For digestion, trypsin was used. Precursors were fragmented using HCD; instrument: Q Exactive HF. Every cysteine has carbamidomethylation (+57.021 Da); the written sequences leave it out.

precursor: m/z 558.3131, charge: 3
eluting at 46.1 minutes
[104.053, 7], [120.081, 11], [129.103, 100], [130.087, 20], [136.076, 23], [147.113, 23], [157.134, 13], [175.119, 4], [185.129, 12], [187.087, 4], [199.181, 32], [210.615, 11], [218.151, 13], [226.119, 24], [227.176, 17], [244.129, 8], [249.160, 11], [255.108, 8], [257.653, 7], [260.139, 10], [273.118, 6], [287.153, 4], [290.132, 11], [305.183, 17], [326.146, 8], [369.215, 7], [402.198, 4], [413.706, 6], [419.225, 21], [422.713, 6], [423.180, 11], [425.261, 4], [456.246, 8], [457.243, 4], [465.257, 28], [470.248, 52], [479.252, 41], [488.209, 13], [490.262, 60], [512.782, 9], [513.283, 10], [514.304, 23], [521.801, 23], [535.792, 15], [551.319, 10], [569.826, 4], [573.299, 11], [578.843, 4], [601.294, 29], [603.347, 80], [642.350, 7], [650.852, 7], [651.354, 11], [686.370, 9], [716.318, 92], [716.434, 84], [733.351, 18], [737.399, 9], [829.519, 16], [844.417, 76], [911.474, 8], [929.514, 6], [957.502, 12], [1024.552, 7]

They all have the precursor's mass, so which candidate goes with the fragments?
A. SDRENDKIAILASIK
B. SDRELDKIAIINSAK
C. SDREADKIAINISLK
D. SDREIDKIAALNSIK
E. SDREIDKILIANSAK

E fits best. How many b and y ions does each candidate match? 2 for A, 13 for B, 2 for C, 10 for D and 16 for E.

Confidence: confident
Assignments:
129.10: y1-18
716.32: b6
716.43: y7
603.35: y6
844.42: b7
490.26: y5
470.25: b8-18(2+)
479.25: b8(2+)
199.18: internal-IL-28
601.29: b5
147.11: y1
419.23: y4
130.09: y1-17
305.18: y3
227.18: internal-IL
829.52: y8
535.79: b9(2+)
218.15: y2
488.21: b4
157.13: internal-IA-28
957.50: b8
185.13: internal-IA
573.30: a5
244.13: internal-DK
255.11: internal-ANS-18
273.12: internal-ANS
422.71: b7(2+)
413.71: b7-18(2+)
402.20: y4-17